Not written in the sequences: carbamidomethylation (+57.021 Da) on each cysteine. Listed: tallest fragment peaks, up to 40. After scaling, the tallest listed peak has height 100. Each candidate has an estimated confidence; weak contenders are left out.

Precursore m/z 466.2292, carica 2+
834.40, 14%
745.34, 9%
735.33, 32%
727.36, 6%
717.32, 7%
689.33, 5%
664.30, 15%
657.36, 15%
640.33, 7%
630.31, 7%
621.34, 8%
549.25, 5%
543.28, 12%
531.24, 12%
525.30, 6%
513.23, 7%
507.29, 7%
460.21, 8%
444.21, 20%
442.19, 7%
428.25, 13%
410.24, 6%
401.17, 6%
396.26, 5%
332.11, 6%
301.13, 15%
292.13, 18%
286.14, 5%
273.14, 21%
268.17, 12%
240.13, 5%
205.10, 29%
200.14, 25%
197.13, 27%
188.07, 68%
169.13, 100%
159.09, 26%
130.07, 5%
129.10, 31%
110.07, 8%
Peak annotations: {"imm W": 159.09, "a2": 169.13, "b2": 197.13, "int. AK": 200.14, "y1": 205.10, "b3": 268.17, "y2": 292.13, "int. EDS": 332.11, "b4": 396.26, "int. VAKE": 428.25, "int. AKED": 444.21, "int. KEDS": 460.21, "b5-18": 507.29, "b5": 525.30, "b6": 640.33, "y5": 664.30, "y6-18": 717.32, "b7": 727.36, "y6": 735.33, "y7": 834.40}
Best hit: PVAKEDSW (high)
Chemical formula: C42H62N10O14; Calculated monoisotopic mass: 930.4447 Da; Mass error: -0.9 ppm; Matched intensity: 60%; Bonds covered: 7 of 7; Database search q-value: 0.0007; Source protein: Nematode Specific Peptide family (nsph-2, Q94401); Residues: 2-9; Precursor neutral mass: 930.444 Da

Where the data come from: Sample species: Caenorhabditis elegans. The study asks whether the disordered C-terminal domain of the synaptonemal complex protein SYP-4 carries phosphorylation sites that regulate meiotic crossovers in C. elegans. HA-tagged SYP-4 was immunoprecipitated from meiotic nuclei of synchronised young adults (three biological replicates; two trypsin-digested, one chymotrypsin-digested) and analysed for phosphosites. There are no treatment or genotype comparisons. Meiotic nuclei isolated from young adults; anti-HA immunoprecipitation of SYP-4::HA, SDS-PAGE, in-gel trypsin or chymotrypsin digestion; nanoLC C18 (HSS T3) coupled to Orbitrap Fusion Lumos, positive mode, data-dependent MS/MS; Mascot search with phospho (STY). Sample conditions: strain: syp-4::ha(ie29); gfp::cosa-1(meIs8); genotype: HA-tagged SYP-4, GFP-tagged COSA-1; material: meiotic nuclei from germline; time: young adult (48 hours after L1); medium: peptone-enriched nematode growth medium with E. coli OP50; treatment: bait: anti-HA antibody (SYP-4::HA); extract: anti-HA immunoprecipitation, in-gel digestion. The digest was prepared with chymotrypsin.